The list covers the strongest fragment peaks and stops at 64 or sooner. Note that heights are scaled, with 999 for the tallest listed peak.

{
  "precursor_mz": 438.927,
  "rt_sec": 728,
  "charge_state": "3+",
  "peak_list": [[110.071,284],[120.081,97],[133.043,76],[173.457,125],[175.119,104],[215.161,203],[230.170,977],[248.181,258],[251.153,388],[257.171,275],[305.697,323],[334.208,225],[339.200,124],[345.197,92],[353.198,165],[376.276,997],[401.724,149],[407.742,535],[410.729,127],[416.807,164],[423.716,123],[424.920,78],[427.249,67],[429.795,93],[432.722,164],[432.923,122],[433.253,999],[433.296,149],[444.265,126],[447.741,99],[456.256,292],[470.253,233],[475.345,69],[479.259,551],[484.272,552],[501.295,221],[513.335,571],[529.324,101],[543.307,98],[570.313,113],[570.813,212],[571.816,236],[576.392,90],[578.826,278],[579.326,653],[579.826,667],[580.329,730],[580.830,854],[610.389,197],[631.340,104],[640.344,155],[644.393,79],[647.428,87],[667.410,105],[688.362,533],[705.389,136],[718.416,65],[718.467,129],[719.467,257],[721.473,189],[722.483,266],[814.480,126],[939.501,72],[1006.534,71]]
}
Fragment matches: y1 +K[+229.1629] 376.276 | y2 +H 513.335 | y2²⁺ 257.171 | y3 +P 610.389 | y3²⁺ 305.697 | y4 +G 667.410 | y4²⁺ 334.208 | y5 +F 814.480 | y5²⁺ 407.742 | b2 +[+229.1629]-RD 501.295 | b2²⁺ 251.153 | b4 +FG 705.389 | b4²⁺ 353.198 | b5²⁺ +P 401.724 | b6 +H 939.501 | b6²⁺ 470.253 | b2-NH3 484.272 | b3-NH3 631.340 | b4-NH3 688.362 | parent-H2O³⁺ 432.923 | parent-NH3³⁺ 433.253 | imm(H) 110.071 | imm(F) 120.081 | cleaved tag 230.170
Suggested sequence: [+229.1629]-RDFGPHK[+229.1629]
Match confidence: 98%
Mods: a TMT 6/10/11-plex tag on the N-terminus and a TMT 6/10/11-plex tag on K7
Theoretical neutral mass: 1313.7610 Da
Intensity explained: 50%
Source protein: Stabilizer of axonemal microtubules 1 (SAXO1, Q8IYX7)
Protein positions: 74-80
Measured neutral mass: 1313.759 Da

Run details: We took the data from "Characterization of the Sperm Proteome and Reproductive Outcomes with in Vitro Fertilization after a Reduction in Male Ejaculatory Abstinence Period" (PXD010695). Organism of origin: Homo sapiens. Recorded for this sample: material: sperm from semen; clinical group: normal. Enzymatic digestion was performed using trypsin. Setup: Orbitrap Fusion, HCD.